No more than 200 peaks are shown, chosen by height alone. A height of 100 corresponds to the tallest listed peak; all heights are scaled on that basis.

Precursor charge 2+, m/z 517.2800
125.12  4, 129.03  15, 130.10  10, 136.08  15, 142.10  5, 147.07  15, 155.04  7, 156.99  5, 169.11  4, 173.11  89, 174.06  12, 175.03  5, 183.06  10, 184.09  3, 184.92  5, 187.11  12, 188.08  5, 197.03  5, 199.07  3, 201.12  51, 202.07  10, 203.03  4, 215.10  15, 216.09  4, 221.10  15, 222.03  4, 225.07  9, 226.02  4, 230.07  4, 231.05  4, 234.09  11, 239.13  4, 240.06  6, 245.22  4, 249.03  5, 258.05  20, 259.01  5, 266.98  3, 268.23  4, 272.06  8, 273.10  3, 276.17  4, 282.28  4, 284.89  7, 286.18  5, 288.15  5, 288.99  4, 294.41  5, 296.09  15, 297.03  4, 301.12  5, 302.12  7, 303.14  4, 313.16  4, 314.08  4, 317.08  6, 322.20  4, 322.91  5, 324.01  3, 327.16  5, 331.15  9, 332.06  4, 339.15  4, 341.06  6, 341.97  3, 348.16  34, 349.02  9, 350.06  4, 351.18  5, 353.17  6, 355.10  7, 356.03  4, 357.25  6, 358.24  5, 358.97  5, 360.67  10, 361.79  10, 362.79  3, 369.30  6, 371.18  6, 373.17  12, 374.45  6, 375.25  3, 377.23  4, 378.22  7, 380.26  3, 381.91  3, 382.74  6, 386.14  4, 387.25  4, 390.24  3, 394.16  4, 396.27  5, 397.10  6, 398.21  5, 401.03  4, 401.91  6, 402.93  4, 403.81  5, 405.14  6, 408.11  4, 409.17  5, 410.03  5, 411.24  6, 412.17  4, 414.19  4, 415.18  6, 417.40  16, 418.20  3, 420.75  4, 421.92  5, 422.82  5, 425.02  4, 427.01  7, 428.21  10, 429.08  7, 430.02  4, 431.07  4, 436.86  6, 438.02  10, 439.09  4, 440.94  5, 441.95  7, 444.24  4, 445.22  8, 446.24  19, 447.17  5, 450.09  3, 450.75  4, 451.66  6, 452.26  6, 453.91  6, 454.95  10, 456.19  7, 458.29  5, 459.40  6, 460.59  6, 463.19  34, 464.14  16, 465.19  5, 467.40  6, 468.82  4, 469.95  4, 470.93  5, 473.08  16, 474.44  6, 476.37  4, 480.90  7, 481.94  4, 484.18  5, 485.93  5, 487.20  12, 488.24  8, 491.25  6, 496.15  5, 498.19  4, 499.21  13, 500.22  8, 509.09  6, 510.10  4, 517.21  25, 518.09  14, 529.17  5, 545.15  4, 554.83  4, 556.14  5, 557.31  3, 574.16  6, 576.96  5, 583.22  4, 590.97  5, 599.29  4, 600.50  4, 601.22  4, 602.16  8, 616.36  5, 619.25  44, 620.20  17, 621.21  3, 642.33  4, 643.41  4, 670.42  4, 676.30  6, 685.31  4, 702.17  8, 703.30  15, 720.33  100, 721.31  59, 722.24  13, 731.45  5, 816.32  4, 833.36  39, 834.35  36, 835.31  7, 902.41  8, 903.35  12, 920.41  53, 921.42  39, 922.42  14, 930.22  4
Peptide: LSISK(+42.01)DNSK (confidence 99%)
Modified residues: acetylation on K5
Molecular formula: C43H76N12O17
Monoisotopic mass: 1032.5451 Da
Observed mass: 1032.545 Da
Stretches of unproven order: S4-K5
Peak assignments: 129.03 is y1-H2O; 147.07 is y1; 173.11 is a2; 183.06 is b2-H2O; 201.12 is b2; 234.09 is y2; 296.09 is b3-H2O; 331.15 is y3-NH3; 348.16 is y3; 360.67 is y6^2+; 417.40 is y7^2+; 463.19 is y4; 703.30 is y6-NH3; 720.33 is y6; 721.31 is y6 M+1; 833.36 is y7; 920.41 is y8; 921.42 is y8 M+1

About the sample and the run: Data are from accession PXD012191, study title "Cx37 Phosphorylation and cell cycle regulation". The sample material stems from Mus musculus. Recorded for this sample: strain: iRin37-WT (rat insulinoma cell line); material: cells, immunoprecipitated Cx37 gel band; genotype: doxycycline-inducible wild type Cx37; time: 24 h doxycycline induction; extract: Cx37 immunoprecipitation, in-gel trypsin digest. The mass spectrometer used for acquisition was Orbitrap Fusion Lumos. Fragment tolerance: 0.5 m/z.